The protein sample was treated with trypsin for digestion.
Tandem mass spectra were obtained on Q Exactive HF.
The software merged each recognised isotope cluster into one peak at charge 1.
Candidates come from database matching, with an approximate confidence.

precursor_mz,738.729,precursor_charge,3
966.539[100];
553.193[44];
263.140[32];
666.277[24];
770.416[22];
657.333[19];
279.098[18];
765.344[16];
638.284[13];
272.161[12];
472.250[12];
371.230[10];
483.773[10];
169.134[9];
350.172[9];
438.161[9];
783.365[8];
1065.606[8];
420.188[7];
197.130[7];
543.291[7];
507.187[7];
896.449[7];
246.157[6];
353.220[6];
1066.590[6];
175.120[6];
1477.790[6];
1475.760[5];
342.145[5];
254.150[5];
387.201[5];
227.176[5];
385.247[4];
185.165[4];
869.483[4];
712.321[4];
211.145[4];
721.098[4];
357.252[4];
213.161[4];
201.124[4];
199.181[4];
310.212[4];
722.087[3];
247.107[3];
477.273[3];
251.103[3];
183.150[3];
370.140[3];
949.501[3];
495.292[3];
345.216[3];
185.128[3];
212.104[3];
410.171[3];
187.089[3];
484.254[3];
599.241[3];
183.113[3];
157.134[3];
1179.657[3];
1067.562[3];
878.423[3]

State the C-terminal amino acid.
Arginine, written R.

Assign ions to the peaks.
y1 +R	175.12
y2 +A	246.16
y4 +PE	472.25
y5 +A	543.29
y6 +N	657.33
y7 +L	770.42
y8 +V	869.48
y9 +P	966.54
y9 2+	483.77
y10 +V	1065.61
b3 +(-17.03)-QYY	438.16
b4 +D	553.19
b5 +I	666.28
b6 +V	765.34
b7 +L	878.42
y5-H2O 2+	263.14
y9-NH3	949.50
a2	247.11
a3	410.17
a5	638.28
int. AI-CO	157.13
int. VP-CO	169.13
int. LS-H2O	183.11
int. AI	185.13
int. IV-CO	185.17
int. VP	197.13
int. LS	201.12
int. IV	213.16
int. YD-CO	251.10
int. LSA-H2O	254.15
int. LSA	272.16
int. YD	279.10
int. IVP	310.21
int. VLSA	371.23
int. LSAI	385.25
int. PVLNA	495.29

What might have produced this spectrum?
1. (-17.03)-QYYDIVLSAIVPVLNAPEAR (99%)

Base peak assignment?
The m/z 966.539 peak is y9, meaning the last 9 residues (PVLNAPEAR), charge 1+.

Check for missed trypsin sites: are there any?
Zero missed sites.

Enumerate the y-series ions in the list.
y1, y2, y4, y5, y6, y7, y8, y9 and y10.

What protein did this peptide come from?
Importin N-terminal domain-containing protein (SMACR_03526, A0A8S9A677), residues 450 to 469.